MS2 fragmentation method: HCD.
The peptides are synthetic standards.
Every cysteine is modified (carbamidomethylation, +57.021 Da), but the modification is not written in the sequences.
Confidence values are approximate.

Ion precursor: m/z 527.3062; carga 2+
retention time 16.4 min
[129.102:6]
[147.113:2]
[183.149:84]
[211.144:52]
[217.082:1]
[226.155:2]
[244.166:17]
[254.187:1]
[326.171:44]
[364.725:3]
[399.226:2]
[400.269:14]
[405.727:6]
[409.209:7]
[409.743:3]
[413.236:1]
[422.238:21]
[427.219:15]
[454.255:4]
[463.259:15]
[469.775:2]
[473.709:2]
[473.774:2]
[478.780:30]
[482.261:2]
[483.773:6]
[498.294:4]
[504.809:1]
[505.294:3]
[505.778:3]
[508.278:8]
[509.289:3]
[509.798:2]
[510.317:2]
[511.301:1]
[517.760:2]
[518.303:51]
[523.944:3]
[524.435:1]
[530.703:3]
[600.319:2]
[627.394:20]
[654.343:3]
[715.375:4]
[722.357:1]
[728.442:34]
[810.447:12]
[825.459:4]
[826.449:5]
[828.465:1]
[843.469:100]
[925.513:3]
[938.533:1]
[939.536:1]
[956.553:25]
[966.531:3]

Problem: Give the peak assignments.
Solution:
m/z 147.113: y1
m/z 244.166: y2
m/z 400.269: y3
m/z 627.394: y5
m/z 728.442: y6
m/z 364.725: y6^2
m/z 843.469: y7
m/z 422.238: y7^2
m/z 956.553: y8
m/z 478.780: y8^2
m/z 211.144: b2
m/z 326.171: b3
m/z 427.219: b4
m/z 654.343: b6
m/z 810.447: b7
m/z 405.727: b7^2
m/z 454.255: b8^2
m/z 129.102: y1-18
m/z 226.155: y2-18
m/z 510.317: y4-18
m/z 511.301: y4-17
m/z 825.459: y7-18
m/z 826.449: y7-17
m/z 413.236: y7-18^2
m/z 469.775: y8-18^2
m/z 409.209: b4-18
m/z 508.278: b5-18
m/z 183.149: a2
m/z 399.226: a4
m/z 518.303: prec-18^2
m/z 217.082: int(DT)

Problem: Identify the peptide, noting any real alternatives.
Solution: PLDTVQRPK, probability 0.99

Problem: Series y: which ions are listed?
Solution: y1, y2, y3, y5, y6, y7 and y8.

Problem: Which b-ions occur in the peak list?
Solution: b2, b3, b4, b6, b7 and b8.